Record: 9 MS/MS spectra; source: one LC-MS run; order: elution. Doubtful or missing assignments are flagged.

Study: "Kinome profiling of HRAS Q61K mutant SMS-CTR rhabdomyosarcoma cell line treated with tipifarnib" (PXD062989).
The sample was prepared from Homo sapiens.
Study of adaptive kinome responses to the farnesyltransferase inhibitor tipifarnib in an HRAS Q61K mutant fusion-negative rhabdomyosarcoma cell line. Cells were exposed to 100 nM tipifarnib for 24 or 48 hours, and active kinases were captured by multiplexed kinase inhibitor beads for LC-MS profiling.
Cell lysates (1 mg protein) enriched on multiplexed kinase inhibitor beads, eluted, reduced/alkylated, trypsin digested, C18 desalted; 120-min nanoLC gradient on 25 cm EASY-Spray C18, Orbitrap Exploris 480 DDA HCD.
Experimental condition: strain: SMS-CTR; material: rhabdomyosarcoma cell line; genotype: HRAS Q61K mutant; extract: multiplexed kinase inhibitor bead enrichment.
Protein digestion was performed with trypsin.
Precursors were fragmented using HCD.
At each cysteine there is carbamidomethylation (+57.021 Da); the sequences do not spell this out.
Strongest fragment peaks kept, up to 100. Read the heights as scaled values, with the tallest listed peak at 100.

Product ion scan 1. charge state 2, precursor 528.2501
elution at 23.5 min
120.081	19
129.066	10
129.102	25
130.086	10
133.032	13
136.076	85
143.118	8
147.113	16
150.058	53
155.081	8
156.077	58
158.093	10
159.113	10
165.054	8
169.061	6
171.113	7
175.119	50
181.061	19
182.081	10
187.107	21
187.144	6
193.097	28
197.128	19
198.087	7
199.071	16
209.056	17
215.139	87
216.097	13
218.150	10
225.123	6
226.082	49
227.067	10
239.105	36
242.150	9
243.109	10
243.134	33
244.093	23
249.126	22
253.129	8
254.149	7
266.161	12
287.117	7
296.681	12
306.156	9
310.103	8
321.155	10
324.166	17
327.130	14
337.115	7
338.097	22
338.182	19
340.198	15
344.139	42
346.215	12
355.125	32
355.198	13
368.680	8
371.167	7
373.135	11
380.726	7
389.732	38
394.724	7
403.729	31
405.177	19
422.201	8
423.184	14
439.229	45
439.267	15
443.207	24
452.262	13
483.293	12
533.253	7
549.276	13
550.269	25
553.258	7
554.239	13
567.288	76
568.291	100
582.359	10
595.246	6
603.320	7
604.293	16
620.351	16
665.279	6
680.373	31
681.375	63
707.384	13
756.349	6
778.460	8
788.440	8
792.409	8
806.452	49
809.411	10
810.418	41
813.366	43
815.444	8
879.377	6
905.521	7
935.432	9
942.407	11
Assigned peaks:
215.139 a2
156.077 y1
813.366 y8
344.139 y3
243.134 b2
443.207 y4
554.239 y5-NH3
942.407 y9
287.117 y2
756.349 y7
225.123 b2-H2O
Possible identities:
  LEGGQQVGMH [near certain]
Modified residues: none | Calculated monoisotopic mass: 1054.4866 Da | Error: -0.9 ppm | Neutral mass: 1054.486 Da | Specificity: one end was not made by the enzyme | Residues the ladder does not order: G4-Q6

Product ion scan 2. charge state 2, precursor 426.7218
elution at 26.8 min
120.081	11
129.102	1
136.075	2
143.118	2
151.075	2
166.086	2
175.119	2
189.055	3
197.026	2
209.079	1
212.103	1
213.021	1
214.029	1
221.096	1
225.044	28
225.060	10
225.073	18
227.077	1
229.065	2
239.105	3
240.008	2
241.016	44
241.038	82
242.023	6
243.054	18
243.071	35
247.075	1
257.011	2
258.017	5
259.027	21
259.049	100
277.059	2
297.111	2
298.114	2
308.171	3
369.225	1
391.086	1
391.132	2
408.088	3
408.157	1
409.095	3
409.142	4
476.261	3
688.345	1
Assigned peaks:
120.081 immonium F
308.171 b3
476.261 b5
166.086 y1
143.118 a2
Possible identities:
  IGHPAPNF [long shot]
Neutral mass: 851.429 Da

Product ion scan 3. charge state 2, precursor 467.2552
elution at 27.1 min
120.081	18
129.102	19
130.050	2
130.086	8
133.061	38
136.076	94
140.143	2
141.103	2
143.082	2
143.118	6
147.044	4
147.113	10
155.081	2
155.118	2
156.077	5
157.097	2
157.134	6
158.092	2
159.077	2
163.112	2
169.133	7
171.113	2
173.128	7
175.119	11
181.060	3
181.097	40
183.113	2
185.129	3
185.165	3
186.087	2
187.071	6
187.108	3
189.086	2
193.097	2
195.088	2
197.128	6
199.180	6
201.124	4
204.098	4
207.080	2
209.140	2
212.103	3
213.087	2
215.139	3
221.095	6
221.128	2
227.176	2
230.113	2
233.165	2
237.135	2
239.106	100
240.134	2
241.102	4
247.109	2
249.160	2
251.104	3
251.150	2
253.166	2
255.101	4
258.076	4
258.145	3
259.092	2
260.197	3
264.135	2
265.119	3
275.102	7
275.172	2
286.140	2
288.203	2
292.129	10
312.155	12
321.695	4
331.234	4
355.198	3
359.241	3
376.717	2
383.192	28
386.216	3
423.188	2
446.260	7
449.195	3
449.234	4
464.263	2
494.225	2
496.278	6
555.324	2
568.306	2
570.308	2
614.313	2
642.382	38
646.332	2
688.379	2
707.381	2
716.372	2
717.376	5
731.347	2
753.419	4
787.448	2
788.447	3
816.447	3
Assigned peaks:
136.076 immonium Y
642.382 y6
383.192 int(PVDA)
129.102 y1-H2O
312.155 int(PVD)
292.129 b2
147.113 y1
130.086 y1-NH3
446.260 y4
275.102 b2-NH3
496.278 int(PVDAI)
321.695 y6(2+)
331.234 y3
753.419 y7-NH3
260.197 y2
376.717 y7-H2O(2+)
286.140 int(VDA)
264.135 a2
Possible identities:
  YQPVDAIK [near certain]
Modified residues: none | Calculated monoisotopic mass: 932.4967 Da | Error: -0.9 ppm | Neutral mass: 932.496 Da | Specificity: one end was not made by the enzyme | Residues the ladder does not order: Y1-Q2, P3-V4

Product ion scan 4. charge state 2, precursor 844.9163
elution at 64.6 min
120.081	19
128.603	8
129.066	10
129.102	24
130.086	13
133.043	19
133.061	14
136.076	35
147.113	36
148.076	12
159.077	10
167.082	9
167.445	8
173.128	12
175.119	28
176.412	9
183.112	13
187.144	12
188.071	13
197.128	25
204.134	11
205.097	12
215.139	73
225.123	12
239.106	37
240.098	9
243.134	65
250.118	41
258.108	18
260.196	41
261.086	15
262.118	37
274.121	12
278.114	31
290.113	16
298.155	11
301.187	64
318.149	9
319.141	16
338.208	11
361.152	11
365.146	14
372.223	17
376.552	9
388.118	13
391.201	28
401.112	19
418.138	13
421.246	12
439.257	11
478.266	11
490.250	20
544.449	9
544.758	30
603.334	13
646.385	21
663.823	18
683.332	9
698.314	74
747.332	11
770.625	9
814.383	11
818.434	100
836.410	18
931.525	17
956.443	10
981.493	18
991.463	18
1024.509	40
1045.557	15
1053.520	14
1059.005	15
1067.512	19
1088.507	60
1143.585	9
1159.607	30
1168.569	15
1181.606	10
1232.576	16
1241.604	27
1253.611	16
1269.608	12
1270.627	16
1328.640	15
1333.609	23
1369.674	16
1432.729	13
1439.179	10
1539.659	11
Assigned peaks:
215.139 a2
243.134 b2
1088.507 y10
1024.509 y10-CH4SO
147.113 y1
544.758 y10(2+)
391.201 y3
129.102 y1-H2O
1333.609 y13
120.081 immonium F
991.463 y9
1168.569 y12-CH4SO
130.086 y1-NH3
1269.608 y13-CH4SO
225.123 b2-H2O
747.332 y7
338.208 b3-H2O
439.257 b4-H2O
683.332 y7-CH4SO
Possible identities:
  ELLTGSPPFSGPDPM[Oxidation]K [near certain]
Modified residues: oxidation on M15 | Calculated monoisotopic mass: 1687.8127 Da | Error: +3.2 ppm | Neutral mass: 1687.818 Da | Specificity: one end was not made by the enzyme | Residues the ladder does not order: E1-L2, T4-S6, P8-F9, S10-D13, P14-M15

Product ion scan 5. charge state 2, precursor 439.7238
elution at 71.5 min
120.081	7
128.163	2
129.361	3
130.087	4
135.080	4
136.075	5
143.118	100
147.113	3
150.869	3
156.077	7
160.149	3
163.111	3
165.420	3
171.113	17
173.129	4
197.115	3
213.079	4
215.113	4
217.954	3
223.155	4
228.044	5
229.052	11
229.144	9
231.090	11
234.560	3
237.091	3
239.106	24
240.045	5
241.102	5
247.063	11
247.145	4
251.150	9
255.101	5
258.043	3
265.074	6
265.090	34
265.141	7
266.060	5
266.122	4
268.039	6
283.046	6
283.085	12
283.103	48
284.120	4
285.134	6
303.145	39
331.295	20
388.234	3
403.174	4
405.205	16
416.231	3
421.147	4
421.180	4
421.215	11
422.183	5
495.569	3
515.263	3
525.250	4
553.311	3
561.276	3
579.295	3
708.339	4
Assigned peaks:
143.118 a2
303.145 y2
171.113 b2
120.081 immonium F
285.134 y2-H2O
136.075 immonium Y
708.339 y5
416.231 y3
579.295 y4
Possible identities:
  GLEYLHF [toss-up]
Neutral mass: 877.433 Da

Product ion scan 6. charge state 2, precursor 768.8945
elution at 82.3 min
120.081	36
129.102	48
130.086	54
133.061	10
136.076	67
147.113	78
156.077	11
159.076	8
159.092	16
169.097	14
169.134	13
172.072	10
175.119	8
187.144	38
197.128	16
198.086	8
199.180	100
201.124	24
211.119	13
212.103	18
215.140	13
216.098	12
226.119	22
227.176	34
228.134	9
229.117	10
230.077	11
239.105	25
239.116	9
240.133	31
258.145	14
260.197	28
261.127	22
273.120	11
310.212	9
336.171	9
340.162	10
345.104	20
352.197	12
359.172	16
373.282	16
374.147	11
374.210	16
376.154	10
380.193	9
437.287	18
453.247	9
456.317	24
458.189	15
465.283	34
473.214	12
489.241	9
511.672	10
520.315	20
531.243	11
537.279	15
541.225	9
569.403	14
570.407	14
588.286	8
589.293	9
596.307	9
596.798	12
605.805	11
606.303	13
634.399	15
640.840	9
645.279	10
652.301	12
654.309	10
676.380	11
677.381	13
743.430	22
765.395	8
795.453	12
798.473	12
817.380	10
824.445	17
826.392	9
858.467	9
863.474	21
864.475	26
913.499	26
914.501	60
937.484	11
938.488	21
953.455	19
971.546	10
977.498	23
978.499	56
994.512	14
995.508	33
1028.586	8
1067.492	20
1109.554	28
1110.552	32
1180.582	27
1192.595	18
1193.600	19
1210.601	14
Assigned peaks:
120.081 immonium F
1110.552 b11-H2O
240.133 b3-H2O
1180.582 y10
1067.492 y9
953.455 y8
537.279 y4
258.145 b3
169.097 b2-H2O
652.301 y5
175.119 y1
765.395 y6
Possible identities:
  VSAVLNGMLDQSFR [very likely]
Modified residues: none | Calculated monoisotopic mass: 1535.7766 Da | Error: -1.4 ppm | Neutral mass: 1535.774 Da | Specificity: one end was not made by the enzyme | Residues the ladder does not order: V1-A3, G7-M8, Q11-F13

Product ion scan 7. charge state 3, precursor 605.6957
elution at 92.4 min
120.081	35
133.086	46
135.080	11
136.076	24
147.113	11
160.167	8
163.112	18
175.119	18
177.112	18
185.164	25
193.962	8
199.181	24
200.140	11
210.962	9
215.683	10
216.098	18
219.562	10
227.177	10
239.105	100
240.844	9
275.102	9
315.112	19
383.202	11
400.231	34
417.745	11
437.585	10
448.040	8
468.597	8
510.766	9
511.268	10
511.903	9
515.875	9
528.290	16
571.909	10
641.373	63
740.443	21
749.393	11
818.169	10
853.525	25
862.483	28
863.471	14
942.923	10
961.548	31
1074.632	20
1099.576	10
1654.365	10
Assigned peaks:
641.373 y5
400.231 y3
961.548 b9
862.483 b8
853.525 y7
136.076 immonium Y
740.443 y6
1074.632 b10
216.098 b3
175.119 y1
528.290 y4
749.393 b7
383.202 y3-NH3
511.268 y4-NH3
Possible identities:
  GASRLYTLVLVLQPQR as its M+1 isotope [near certain]
Modified residues: none | Calculated monoisotopic mass: 1813.0574 Da | Neutral mass: 1814.065 Da (M+1 peak) | Residues the ladder does not order: G1-S3, R4-T7, P14-Q15

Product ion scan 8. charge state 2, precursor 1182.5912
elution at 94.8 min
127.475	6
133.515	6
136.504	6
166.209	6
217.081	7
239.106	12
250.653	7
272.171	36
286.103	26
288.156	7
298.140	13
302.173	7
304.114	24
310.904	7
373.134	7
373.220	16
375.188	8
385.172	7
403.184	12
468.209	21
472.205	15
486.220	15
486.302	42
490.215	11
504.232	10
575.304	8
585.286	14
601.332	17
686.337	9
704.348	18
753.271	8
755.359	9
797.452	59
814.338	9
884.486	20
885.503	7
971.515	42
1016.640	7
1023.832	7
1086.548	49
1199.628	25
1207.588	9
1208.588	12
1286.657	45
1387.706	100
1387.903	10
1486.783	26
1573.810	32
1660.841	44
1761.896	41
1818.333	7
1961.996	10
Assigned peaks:
1387.706 y13
797.452 y7
1086.548 y10
1286.657 y12
1660.841 y16
486.302 y4
971.515 y9
1761.896 y17
272.171 y2
1573.810 y15
1486.783 y14
286.103 b3-H2O
1199.628 y11
304.114 b3
884.486 y8
704.348 b7
601.332 y5
373.220 y3
472.205 b5-H2O
585.286 b6-H2O
403.184 b4
490.215 b5
1961.996 y19
686.337 b7-H2O
375.188 a4
385.172 b4-H2O
302.173 int(SLT)
288.156 int(SVT)
217.081 int(SE)
Possible identities:
  SSEVSLTSSVTSLDSSPVDLTPR [near certain]
Modified residues: none | Calculated monoisotopic mass: 2363.1704 Da | Error: -1.1 ppm | Neutral mass: 2363.168 Da | Residues the ladder does not order: S1-E3, P17-V18, P22-R23

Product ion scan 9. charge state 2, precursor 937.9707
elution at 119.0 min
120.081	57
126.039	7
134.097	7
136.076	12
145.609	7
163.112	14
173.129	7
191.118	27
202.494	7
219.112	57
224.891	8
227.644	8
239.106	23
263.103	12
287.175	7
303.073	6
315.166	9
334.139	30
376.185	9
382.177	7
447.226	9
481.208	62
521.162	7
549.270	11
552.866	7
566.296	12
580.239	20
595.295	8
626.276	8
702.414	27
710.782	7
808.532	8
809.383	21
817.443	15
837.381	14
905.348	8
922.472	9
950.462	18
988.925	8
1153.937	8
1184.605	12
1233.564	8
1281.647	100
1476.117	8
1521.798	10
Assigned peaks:
1281.647 y12
481.208 b4
219.112 b2
120.081 immonium F
334.139 int(AFD)
191.118 a2
702.414 y7
580.239 int(PGFYD)
817.443 y8
136.076 immonium Y
263.103 int(FD)
376.185 int(FDI)
315.166 y3-NH3
447.226 int(AFDI)
Possible identities:
  FAFDIPGFYDSGLLQGK [very likely]
Modified residues: none | Calculated monoisotopic mass: 1873.9251 Da | Error: +1.0 ppm | Neutral mass: 1873.927 Da | Specificity: one end was not made by the enzyme | Residues the ladder does not order: F1-A2, F3-D4, P6-Y9, S11-K17